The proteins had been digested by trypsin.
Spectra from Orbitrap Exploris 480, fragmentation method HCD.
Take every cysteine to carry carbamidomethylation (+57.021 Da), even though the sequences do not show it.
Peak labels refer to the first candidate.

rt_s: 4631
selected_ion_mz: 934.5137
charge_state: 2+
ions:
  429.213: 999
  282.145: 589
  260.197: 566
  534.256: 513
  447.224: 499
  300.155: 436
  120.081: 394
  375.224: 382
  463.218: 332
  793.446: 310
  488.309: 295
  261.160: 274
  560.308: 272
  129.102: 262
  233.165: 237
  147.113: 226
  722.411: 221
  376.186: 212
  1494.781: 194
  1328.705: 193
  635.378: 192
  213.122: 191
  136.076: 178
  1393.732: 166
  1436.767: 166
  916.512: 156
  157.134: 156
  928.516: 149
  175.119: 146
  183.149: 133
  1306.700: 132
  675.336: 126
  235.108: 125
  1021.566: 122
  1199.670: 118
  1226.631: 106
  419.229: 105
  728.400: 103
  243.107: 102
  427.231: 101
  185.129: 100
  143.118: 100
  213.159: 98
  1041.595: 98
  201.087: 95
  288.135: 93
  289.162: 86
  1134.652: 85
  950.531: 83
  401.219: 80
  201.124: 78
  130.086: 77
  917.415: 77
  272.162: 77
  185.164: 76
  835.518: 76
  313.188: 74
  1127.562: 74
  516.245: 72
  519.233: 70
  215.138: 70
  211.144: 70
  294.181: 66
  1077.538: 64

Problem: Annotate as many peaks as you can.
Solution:
- 120.081: imm. F
- 136.076: imm. Y
- 175.119: y1
- 233.165: a2
- 261.160: b2
- 950.531: y8
- 1021.566: y9
- 1134.652: y10
- 1306.700: y12
- 1393.732: y13
- 1494.781: y14

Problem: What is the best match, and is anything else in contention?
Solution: IFITSGDLADYIIVTAR
Confidence in the match: 99%